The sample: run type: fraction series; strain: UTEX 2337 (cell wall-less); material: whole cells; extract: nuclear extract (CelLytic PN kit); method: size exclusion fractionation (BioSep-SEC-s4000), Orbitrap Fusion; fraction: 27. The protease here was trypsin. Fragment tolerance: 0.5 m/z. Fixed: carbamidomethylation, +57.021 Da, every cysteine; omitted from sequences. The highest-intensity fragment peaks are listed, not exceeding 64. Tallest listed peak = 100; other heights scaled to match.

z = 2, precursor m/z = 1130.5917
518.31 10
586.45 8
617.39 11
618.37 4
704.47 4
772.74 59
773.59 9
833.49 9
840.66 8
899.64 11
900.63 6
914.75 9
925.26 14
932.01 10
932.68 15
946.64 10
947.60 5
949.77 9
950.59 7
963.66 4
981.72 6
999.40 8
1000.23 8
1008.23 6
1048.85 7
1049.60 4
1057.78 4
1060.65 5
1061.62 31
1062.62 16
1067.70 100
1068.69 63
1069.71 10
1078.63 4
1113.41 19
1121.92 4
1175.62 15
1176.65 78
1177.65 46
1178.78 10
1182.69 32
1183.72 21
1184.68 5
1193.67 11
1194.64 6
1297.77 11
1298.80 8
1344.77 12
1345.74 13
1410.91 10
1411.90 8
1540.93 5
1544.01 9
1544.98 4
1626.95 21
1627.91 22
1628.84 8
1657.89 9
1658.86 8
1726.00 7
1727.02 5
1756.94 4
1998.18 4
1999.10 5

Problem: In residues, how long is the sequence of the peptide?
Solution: Peptide length = 22 residues.

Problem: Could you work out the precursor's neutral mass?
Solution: With 1.00728 as the proton mass, (m/z − 1.00728) × 2 = 2259.169 Da.

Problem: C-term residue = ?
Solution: It is lysine (K).

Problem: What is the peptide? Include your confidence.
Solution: QGLVHVSELDDPAPTDVAAVVK
Estimated probability: 99%

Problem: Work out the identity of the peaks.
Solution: 586.45 y6, 899.64 y9, 1067.70 y11, 1182.69 y12, 1297.77 y13, 1410.91 y14, 1626.95 y16, 1726.00 y17, 932.01 y18++, 981.72 y19++, 963.66 b9, 1078.63 b10, 1193.67 b11, 1008.23 b20++, 518.31 b5-NH3, 617.39 b6-NH3, 704.47 b7-NH3, 833.49 b8-NH3, 946.64 b9-NH3, 1060.65 b10-H2O, 1061.62 b10-NH3, 1175.62 b11-H2O, 1176.65 b11-NH3, 1344.77 b13-NH3, 1657.89 b16-NH3, 1756.94 b17-NH3, 1998.18 b20-NH3, 1121.92 prec-H2O++, 618.37 b6-NH3 13C, 900.63 y9 13C, 947.60 b9-NH3 13C, 1062.62 b10-NH3 13C, 1068.69 y11 13C, 1177.65 b11-NH3 13C, 1183.72 y12 13C, 1194.64 b11 13C, 1298.80 y13 13C, 1411.90 y14 13C, 1627.91 y16 13C, 1658.86 b16-NH3 13C, 1727.02 y17 13C, 1999.10 b20-NH3 13C

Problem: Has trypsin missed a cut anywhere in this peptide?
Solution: Missed cleavages: none.